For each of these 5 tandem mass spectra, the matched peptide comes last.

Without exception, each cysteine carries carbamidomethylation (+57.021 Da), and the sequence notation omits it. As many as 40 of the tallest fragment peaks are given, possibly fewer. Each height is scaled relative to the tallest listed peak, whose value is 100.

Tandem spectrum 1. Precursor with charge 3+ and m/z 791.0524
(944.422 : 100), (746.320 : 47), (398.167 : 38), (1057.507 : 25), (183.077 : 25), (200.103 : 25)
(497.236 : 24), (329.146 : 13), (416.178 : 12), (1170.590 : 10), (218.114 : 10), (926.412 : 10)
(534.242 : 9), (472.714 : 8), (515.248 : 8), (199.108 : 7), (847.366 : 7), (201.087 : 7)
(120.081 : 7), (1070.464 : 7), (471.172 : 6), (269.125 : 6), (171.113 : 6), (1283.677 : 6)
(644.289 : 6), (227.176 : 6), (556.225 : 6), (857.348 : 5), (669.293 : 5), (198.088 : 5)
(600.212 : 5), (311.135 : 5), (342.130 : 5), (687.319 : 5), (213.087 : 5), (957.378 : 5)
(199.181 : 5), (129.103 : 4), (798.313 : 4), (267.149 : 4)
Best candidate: [Acetyl]-SAQSVEEDSILIIPTPDEEEK
Probability: 99%
PTMs: acetylation on the N-terminus | Theoretical neutral mass: 2370.1326 Da | Error: +1.2 ppm | Stretches of unproven order: S1-A2, E7-I10, P16-D17, E18-K21
Peak labels:
m/z 129.10: y1-18
m/z 171.11: int(PT-28)
m/z 183.08: b2-18
m/z 199.11: int(PT)
m/z 199.18: int(IL-28)
m/z 200.10: int(AQ)
m/z 201.09: b2
m/z 213.09: int(PD)
m/z 227.18: int(IL)
m/z 311.14: b3-18
m/z 329.15: b3
m/z 342.13: int(PDE)
m/z 398.17: b4-18
m/z 416.18: b4
m/z 471.17: int(PDEE)
m/z 472.71: y8^2+
m/z 497.24: b5-18
m/z 515.25: b5
m/z 534.24: y4
m/z 600.21: int(PDEEE)
m/z 644.29: b6
m/z 746.32: y6
m/z 847.37: y7
m/z 926.41: y8-18
m/z 944.42: y8
m/z 957.38: b9-18
m/z 1057.51: y9
m/z 1070.46: b10-18
m/z 1170.59: y10
m/z 1283.68: y11

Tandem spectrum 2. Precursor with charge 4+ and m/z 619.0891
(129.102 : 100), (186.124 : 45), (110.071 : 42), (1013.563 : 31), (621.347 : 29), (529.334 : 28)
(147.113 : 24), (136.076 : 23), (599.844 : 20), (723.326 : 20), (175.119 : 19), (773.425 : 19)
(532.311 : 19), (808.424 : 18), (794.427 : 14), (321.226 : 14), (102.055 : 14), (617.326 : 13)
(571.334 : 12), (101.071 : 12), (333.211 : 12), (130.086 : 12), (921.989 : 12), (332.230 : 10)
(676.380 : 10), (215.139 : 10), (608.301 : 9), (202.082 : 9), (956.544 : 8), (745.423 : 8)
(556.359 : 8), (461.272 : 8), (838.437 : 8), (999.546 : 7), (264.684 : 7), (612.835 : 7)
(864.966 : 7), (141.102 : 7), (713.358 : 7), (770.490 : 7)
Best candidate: KRATVLESEGTRESAINVAEGKK
Probability: 90%
PTMs: none | Theoretical neutral mass: 2472.3296 Da | Error: -0.9 ppm | Stretches of unproven order: K1-V5, L6-E7, S8-A15, G21-K22
Peak labels:
m/z 102.06: Imm-E
m/z 129.10: y1-18
m/z 130.09: y1-17
m/z 147.11: y1
m/z 186.12: b5^3+
m/z 332.23: y3
m/z 461.27: y4
m/z 532.31: y5
m/z 556.36: b5
m/z 745.42: y7
m/z 808.42: b15^2+
m/z 838.44: y16^2+
m/z 864.97: b16^2+
m/z 921.99: b17^2+
m/z 999.55: y10-17

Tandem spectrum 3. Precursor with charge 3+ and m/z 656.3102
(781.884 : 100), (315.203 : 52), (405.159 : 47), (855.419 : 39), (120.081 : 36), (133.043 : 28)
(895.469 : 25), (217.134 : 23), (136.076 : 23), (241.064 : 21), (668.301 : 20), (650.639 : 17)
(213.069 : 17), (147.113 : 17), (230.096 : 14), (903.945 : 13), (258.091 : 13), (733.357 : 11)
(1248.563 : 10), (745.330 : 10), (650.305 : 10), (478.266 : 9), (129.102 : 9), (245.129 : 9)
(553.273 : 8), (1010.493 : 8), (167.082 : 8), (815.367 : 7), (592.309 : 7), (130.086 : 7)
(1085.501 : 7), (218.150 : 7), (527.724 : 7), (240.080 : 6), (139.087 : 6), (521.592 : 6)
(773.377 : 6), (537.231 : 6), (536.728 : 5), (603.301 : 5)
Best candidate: CPFPSRPDN[Deamidated]GFVNYPAK
Probability: 99%
PTMs: deamidation on N9 | Theoretical neutral mass: 1965.9043 Da | Error: +2.3 ppm | Stretches of unproven order: S5-D8, G10-V12
Peak labels:
m/z 120.08: Imm-F
m/z 129.10: y1-18
m/z 130.09: y1-17
m/z 133.04: a1
m/z 136.08: Imm-Y
m/z 147.11: y1
m/z 217.13: int(PF-28)
m/z 218.15: y2
m/z 230.10: a2
m/z 240.08: b2-18
m/z 245.13: int(PF)
m/z 258.09: b2
m/z 315.20: y3
m/z 405.16: b3
m/z 478.27: y4
m/z 521.59: y14^3+
m/z 527.72: b9-18^2+
m/z 536.73: b9^2+
m/z 537.23: b9^2+ iso1
m/z 553.27: int(PSRPD)
m/z 592.31: y5
m/z 650.31: parent-18^3+
m/z 650.64: parent-17^3+
m/z 668.30: int(PSRPDN[Deamidated])
m/z 733.36: y13^2+
m/z 745.33: b13^2+
m/z 773.38: y14-17^2+
m/z 781.88: y14^2+
m/z 855.42: y15^2+
m/z 895.47: y8
m/z 903.95: y16^2+
m/z 1010.49: y9

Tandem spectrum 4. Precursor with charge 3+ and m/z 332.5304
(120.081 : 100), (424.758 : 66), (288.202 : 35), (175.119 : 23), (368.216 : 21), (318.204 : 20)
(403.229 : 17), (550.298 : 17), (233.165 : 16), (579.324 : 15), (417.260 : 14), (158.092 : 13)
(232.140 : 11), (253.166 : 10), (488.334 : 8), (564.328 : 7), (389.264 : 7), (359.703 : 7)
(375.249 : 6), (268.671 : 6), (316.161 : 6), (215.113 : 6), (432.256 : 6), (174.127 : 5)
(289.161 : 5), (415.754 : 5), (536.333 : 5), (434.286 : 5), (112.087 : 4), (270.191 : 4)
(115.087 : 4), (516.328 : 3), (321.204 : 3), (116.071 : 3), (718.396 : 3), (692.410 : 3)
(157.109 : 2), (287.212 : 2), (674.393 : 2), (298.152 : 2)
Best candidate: FLRFVTGR
Probability: 99%
PTMs: none | Theoretical neutral mass: 994.5712 Da | Error: -1.9 ppm | Stretches of unproven order: V5-T6
Peak labels:
m/z 112.09: Imm-R-17
m/z 120.08: Imm-F
m/z 157.11: y1-18
m/z 158.09: y1-17
m/z 175.12: y1
m/z 215.11: y2-17
m/z 232.14: y2
m/z 233.17: a2
m/z 270.19: int(LR)
m/z 316.16: y3-17
m/z 359.70: y6-17^2+
m/z 368.22: y6^2+
m/z 389.26: a3
m/z 415.75: y7-18^2+
m/z 417.26: b3
m/z 424.76: y7^2+
m/z 432.26: y4
m/z 516.33: int(LRFV)
m/z 536.33: a4
m/z 564.33: b4
m/z 579.32: y5
m/z 718.40: y6-17

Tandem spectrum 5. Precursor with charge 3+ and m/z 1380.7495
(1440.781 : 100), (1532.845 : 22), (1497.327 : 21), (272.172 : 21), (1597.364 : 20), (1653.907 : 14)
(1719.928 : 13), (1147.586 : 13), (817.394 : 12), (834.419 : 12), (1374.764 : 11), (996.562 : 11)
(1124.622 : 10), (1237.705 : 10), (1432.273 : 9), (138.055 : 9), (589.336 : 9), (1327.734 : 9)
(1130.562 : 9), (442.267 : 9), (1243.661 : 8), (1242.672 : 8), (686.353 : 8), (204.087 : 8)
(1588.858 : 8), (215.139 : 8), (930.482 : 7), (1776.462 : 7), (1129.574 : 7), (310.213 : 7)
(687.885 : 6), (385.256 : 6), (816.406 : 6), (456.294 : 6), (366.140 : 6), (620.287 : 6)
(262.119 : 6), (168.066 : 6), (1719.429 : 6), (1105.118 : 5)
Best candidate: LTLNFNMLEALPEGLFQHLAALESLHLQGNQLQALPR
Probability: 99%
PTMs: none | Theoretical neutral mass: 4139.1990 Da | Error: +6.7 ppm | Stretches of unproven order: L1-T2, L3-N4, P12-E13, G14-L15, F16-Q17, H18-L25, G29-Q33, P36-R37
Peak labels:
m/z 215.14: b2
m/z 262.12: int(NF)
m/z 272.17: y2
m/z 310.21: b3-18
m/z 385.26: y3
m/z 442.27: b4
m/z 456.29: y4
m/z 589.34: b5
m/z 686.35: b6-17
m/z 687.89: y12^2+
m/z 816.41: b7-18
m/z 817.39: b7-17
m/z 834.42: b7
m/z 930.48: b8-17
m/z 996.56: y9
m/z 1105.12: y20^2+
m/z 1124.62: y10
m/z 1129.57: b10-18
m/z 1130.56: b10-17
m/z 1147.59: b10
m/z 1237.71: y11
m/z 1242.67: y22^2+
m/z 1327.73: y24^2+
m/z 1374.76: y12
m/z 1432.27: y26-17^2+
m/z 1440.78: y26^2+
m/z 1497.33: y27^2+
m/z 1532.85: y28^2+
m/z 1588.86: y29-17^2+
m/z 1597.36: y29^2+
m/z 1653.91: y30^2+
m/z 1719.43: y31^2+
m/z 1719.93: y31^2+ iso1
m/z 1776.46: y32^2+

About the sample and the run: Sampled organism(s): Homo sapiens. Protease: trypsin. Note that fragmentation was by HCD.